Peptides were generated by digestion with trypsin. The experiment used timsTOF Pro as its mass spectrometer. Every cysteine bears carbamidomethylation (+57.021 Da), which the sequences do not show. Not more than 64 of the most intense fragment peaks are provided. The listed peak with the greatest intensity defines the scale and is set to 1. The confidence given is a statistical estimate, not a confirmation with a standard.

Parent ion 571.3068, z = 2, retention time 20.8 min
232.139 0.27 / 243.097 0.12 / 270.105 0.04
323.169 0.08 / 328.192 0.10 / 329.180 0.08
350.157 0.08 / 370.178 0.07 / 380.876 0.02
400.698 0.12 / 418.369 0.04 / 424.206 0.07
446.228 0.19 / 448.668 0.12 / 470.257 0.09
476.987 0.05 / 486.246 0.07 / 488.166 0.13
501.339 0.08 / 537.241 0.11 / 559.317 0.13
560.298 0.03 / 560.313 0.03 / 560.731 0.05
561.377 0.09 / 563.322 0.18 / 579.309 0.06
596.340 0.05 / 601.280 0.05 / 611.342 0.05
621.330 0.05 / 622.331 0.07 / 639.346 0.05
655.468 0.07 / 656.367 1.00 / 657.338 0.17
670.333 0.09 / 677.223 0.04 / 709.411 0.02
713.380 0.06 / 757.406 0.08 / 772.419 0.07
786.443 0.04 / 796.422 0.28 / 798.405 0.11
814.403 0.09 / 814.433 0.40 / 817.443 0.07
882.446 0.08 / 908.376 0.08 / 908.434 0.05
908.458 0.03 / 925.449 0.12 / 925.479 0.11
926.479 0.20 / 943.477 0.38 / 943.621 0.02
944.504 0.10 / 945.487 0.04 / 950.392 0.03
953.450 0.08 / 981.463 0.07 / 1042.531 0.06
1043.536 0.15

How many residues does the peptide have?
Residue count: 11.

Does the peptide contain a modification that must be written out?
The answer is no.

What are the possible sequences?
VVEGTPLVDGR - 0.99

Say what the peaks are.
656.367 y(6)
814.433 y(8)
943.477 y(9)
796.422 y(8)-H2O
232.139 y(2)
446.228 y(4)
559.317 y(5)
925.479 y(9)-H2O
328.192 b(3)
757.406 y(7)
486.246 b(5)
1042.531 y(10)
639.346 y(6)-NH3

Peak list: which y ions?
y2, y4, y5, y6, y7, y8, y9 and y10.

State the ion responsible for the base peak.
Peak m/z 656.367 -> y(6): the last 6 residues (PLVDGR), charge 1+.

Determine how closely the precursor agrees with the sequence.
The m/z should be 571.3142 in theory, so the error is -13.0 ppm.